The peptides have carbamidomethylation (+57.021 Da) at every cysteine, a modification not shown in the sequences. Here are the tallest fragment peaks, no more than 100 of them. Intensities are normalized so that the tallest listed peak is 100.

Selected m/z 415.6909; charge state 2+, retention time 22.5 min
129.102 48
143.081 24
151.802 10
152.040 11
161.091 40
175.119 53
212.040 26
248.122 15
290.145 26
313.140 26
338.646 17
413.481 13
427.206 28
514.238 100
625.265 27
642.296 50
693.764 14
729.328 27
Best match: TSQSHDR
Match probability: 99%
Also possible: nothing close
Modifications: none | Formula: C31H51N13O14 | Monoisotopic mass: 829.3678 Da | Error: -0.7 ppm | Explained intensity: 68% | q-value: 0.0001 | Protein: Zinc finger CCCH domain-containing protein 13 (ZC3H13, Q5T200) | Observed mass: 829.367 Da | Order not fixed by the main ion series: none
Identified fragments:
| m/z | ion |
|---|---|
| 175.12 | y1 |
| 290.15 | y2 |
| 427.21 | y3 |
| 514.24 | y4 |
| 642.30 | y5 |
| 729.33 | y6 |
| 625.27 | y5-17 |
| 313.14 | y5-17^2 |
| 161.09 | a2 |

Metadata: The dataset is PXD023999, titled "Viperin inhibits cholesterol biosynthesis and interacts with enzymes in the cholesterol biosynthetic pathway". In terms of species, the sample is from Homo sapiens. Recorded for this sample: strain: HEK293T; material: cells; genotype: 3x-FLAG empty vector; treatment: anti-FLAG pull-down; extract: anti-FLAG immunoprecipitation. Digestion: trypsin. MS/MS on Orbitrap Fusion, fragmentation by HCD.